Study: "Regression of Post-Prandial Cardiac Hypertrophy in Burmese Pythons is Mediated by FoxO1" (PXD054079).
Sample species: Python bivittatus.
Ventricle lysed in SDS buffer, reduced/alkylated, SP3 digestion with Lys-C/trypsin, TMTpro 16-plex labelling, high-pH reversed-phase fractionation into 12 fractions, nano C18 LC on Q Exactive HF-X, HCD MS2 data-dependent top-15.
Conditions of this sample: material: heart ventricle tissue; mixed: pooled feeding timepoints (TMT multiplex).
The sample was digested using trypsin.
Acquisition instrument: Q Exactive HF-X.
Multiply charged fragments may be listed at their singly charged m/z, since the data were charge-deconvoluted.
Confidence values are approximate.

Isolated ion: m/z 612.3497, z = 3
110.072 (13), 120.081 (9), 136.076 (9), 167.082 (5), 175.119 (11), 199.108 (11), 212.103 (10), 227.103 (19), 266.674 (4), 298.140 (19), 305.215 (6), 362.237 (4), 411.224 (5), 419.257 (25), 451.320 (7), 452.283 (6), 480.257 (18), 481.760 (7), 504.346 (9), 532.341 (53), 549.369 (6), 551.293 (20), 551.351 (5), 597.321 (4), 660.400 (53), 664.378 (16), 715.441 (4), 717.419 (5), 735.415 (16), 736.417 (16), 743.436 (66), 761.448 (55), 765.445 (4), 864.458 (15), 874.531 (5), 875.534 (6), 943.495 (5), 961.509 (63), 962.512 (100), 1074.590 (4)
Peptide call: (tmtpro)-GGLQTLPEALAAFSR [0.99]
Monoisotopic mass: 1834.0273 Da | Precursor error: -0.0 ppm | Bonds covered: 12 of 14 | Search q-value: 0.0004 | From protein: Protoporphyrinogen oxidase (PPOX, A0A9F2PMR2) | Species: Python bivittatus
Peak labels:
mz,ion
120.08,immonium F
175.12,y1
199.11,PE-CO internal
227.10,PE internal
298.14,PEA internal
305.22,cleaved tag
362.24,b1
411.22,LPEA internal
419.26,b2
480.26,y4
504.35,a3
532.34,b3
551.29,y5
660.40,b4
664.38,y6
735.42,y7
743.44,b5-H2O
761.45,b5
864.46,y8
874.53,b6
943.50,y9-H2O
961.51,y9
1074.59,y10